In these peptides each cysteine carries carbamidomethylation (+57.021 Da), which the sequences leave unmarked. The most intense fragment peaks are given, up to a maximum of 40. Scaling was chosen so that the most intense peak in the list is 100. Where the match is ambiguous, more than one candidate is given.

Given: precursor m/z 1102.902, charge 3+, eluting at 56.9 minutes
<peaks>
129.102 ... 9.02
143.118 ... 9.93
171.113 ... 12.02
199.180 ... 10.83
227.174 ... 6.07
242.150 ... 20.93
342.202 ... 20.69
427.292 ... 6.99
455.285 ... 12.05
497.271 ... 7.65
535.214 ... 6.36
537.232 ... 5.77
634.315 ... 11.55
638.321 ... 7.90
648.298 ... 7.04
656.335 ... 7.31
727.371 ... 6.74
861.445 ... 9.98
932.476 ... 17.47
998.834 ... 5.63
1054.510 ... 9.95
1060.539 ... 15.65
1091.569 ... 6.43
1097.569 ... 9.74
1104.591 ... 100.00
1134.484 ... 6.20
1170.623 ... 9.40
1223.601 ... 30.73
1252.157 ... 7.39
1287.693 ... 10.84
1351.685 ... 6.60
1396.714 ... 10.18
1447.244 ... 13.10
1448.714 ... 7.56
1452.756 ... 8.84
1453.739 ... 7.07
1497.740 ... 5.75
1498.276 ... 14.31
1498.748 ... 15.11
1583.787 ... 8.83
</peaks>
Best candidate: GLAATTSMAYAKLMLTVMTKYQANITETQR
Certainty: high, 99%
Modified residues: none
Molecular formula: C143H240N38O45S3
Theoretical neutral mass: 3305.6822 Da
Explained intensity: 40%
From protein: Fanconi anemia group E protein (FANCE, Q9HB96)
Protein positions: 480-509
Neutral mass: 3305.684 Da
Order not shown by the fragments: G1-L2, A4-T5, S7-A9, A11-V17, N24-I25, T26-R30
Fragment matches: 143.118: a2, 171.113: b2, 242.150: b3, 497.271: b6-18, 634.315: y5, 861.445: y7, 932.476: y8, 1060.539: y9, 1170.623: y20^2+, 1223.601: y10, 1252.157: y21^2+, 1351.685: y11, 1396.714: y24^2+, 1447.244: y25^2+, 1452.756: y12, 1583.787: y13

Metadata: Sample origin: Homo sapiens. Enzyme: trypsin. Fragmentation: HCD.